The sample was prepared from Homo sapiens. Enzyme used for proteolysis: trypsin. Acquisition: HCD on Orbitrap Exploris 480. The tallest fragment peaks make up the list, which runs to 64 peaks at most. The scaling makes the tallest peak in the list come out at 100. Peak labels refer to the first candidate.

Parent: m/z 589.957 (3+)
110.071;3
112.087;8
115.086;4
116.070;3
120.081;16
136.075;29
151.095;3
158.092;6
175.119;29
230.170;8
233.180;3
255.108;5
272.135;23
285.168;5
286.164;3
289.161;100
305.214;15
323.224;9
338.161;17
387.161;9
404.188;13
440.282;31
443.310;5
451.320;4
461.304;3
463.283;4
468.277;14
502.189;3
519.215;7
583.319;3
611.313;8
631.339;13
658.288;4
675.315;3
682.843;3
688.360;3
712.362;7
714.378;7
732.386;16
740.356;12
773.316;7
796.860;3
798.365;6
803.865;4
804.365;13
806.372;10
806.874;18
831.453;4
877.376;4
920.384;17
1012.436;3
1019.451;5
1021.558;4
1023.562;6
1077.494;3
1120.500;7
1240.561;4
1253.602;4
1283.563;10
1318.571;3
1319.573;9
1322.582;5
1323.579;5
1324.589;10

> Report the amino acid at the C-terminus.
R, that is, arginine.

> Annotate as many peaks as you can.
y1 175.119, y2 289.161, y3 404.188, y4 519.215, y5 675.315, y5++ 338.161, b1 468.277, b2 631.339, b3 732.386, b4 831.453, b8++ 682.843, b9++ 740.356, y1-NH3 158.092, y2-NH3 272.135, y3-NH3 387.161, y4-NH3 502.189, y5-NH3 658.288, y6-NH3 773.316, y7-NH3 920.384, y8-NH3 1019.451, y9-NH3 1120.500, y10-NH3 1283.563, b3-H2O 714.378, a1 440.282, immonium R-NH3 112.087, immonium F 120.081, immonium Y 136.075, whole tag 305.214

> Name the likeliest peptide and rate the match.
[TMTpro]-YYTVFDRDN[Deamidated]NR
Probability correct: 0.99

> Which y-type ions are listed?
y1, y2, y3, y4 and y5.

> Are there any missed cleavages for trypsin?
1 in total, after R7.

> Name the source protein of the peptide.
Cathepsin D (CTSD, P07339), residues 393 to 403.